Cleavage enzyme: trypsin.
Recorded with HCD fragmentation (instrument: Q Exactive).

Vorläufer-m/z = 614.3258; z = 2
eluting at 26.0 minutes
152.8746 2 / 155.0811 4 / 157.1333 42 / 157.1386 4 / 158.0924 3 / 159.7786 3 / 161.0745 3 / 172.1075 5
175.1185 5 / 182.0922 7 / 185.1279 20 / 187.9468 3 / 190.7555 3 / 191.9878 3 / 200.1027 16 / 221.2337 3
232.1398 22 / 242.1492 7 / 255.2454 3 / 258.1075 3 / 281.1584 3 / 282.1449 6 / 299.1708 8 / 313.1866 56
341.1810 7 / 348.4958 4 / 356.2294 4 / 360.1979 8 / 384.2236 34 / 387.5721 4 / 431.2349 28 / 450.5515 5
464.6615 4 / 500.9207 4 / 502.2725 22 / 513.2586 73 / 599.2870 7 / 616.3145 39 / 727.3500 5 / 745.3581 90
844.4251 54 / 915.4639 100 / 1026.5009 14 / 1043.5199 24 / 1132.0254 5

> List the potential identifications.
AIQAVENAAQGR - confident

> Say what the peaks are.
915.4639 y9, 745.3581 y7, 513.2586 y10-H2O^2, 313.1866 b3, 844.4251 y8, 157.1333 a2, 616.3145 y6, 384.2236 b4, 431.2349 y4, 1043.5199 y10, 232.1398 y2, 502.2725 y5, 185.1279 b2, 200.1027 internal-QA, 1026.5009 y10-NH3, 360.1979 y3, 299.1708 internal-QAV, 242.1492 internal-IQ, 599.2870 y6-NH3, 175.1185 y1, 727.3500 y7-H2O, 172.1075 internal-QA-CO, 356.2294 a4, 158.0924 y1-NH3